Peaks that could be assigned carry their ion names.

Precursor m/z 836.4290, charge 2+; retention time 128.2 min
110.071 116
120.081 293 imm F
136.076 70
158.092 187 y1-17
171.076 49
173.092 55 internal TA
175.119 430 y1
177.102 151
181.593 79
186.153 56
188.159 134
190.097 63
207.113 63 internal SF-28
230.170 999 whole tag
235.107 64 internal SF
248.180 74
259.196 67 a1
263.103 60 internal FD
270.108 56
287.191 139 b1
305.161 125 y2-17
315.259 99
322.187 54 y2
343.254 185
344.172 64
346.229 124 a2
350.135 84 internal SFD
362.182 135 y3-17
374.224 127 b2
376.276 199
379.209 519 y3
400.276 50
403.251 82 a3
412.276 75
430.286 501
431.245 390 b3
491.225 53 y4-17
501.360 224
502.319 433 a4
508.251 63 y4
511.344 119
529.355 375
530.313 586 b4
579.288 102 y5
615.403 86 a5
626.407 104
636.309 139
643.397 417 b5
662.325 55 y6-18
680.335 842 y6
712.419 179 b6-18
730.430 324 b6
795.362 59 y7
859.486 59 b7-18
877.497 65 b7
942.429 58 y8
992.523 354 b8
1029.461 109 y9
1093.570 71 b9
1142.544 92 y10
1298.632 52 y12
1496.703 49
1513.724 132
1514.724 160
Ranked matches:
1) [TMT6plex]-GSGVLSFDTAEGFR 0.99
Explained intensity: 71% | Precursor neutral mass: 1670.843 Da | Residues the ladder does not order: none

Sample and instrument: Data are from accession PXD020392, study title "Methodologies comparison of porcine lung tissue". Origin (species): Sus scrofa domesticus. The sample: material: lung tissue; tmt mix: control and hydrogen sulfide inhalation lung samples; fraction: fraction 4. Proteins were cut into peptides with trypsin. Precursors were fragmented using HCD; instrument: Orbitrap Fusion Lumos.